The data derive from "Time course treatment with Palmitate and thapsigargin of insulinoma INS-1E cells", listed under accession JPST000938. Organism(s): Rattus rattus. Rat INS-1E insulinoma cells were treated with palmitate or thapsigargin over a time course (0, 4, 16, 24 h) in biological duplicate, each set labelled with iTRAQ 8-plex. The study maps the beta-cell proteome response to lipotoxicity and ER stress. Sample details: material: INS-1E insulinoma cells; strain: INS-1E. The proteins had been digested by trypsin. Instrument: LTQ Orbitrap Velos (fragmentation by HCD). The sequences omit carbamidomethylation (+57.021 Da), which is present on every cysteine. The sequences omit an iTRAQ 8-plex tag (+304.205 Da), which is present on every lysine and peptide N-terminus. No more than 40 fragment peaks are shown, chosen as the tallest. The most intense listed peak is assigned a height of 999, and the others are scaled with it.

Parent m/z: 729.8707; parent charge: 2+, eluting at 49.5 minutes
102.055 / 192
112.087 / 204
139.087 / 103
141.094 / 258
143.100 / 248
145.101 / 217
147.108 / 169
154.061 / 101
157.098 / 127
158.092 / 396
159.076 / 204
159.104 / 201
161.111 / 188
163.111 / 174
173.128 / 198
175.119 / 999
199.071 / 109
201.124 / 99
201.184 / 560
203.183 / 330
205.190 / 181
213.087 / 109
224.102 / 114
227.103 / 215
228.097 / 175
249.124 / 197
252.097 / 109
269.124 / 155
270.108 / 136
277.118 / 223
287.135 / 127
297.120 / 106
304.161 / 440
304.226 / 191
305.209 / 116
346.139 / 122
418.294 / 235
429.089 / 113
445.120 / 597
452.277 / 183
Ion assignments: y(1) +R = 175.119, y(2) +E = 304.161, b(1) +F = 452.277, y(1)-NH3 = 158.092, y(2)-NH3 = 287.135, immonium E = 102.055, immonium R-NH3 = 112.087, cleaved tag = 305.209
Interpretation: FESASSIEER, probability 90%
Modified residues: only the fixed ones
Formula: C55[13C]7H99N16[15N]O23
Monoisotopic mass: 1457.7305 Da
Precursor mass error: -2.5 ppm
Matched intensity: 30%
Backbone bonds with an ion: 3 of 9
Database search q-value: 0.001
Protein match: CWF19 like cell cycle control factor 2 (Cwf19l2, A0ABK0M071)
Position in protein: 8-17
Order not shown by the fragments: E2-E8